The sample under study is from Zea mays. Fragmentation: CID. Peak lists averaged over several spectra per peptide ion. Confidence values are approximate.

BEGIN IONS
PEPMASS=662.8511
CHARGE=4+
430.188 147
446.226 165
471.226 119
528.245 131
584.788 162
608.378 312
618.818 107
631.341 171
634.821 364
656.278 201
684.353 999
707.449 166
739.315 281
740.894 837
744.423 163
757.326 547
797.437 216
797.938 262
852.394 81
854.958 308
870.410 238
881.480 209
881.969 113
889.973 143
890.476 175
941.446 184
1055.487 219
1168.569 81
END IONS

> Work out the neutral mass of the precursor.
Multiplying (m/z − 1.00728) by 4 gives a neutral mass of 2647.375 Da.

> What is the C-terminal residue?
The residue is arginine (R).

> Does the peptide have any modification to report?
Yes. Modification(s): carbamidomethylation on C14.

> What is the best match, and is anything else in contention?
DAKDPETLANLIVC[Carbamidomethyl]NLHLGKPSSR
Reliability: 0.99

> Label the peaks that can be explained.
446.226 = y4; 631.341 = y6 +GK; 744.423 = y7 +L; 881.480 = y8 +H; 634.821 = y11²⁺ +C[Carbamidomethyl]NL; 684.353 = y12²⁺ +V; 740.894 = y13²⁺ +I; 797.437 = y14²⁺ +L; 889.973 = y16²⁺ +AN; 430.188 = b4; 656.278 = b6 +PE; 757.326 = b7 +T; 870.410 = b8 +L; 941.446 = b9 +A; 471.226 = b9²⁺; 1055.487 = b10 +N; 528.245 = b10²⁺; 1168.569 = b11 +L; 584.788 = b11²⁺; 739.315 = b7-H2O; 852.394 = b8-H2O; 797.938 = y14²⁺ 13C; 890.476 = y16²⁺ 13C

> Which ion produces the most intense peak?
You are looking at y12²⁺ at m/z 684.353, which corresponds to the last 12 residues (VCNLHLGKPSSR), charge 2+.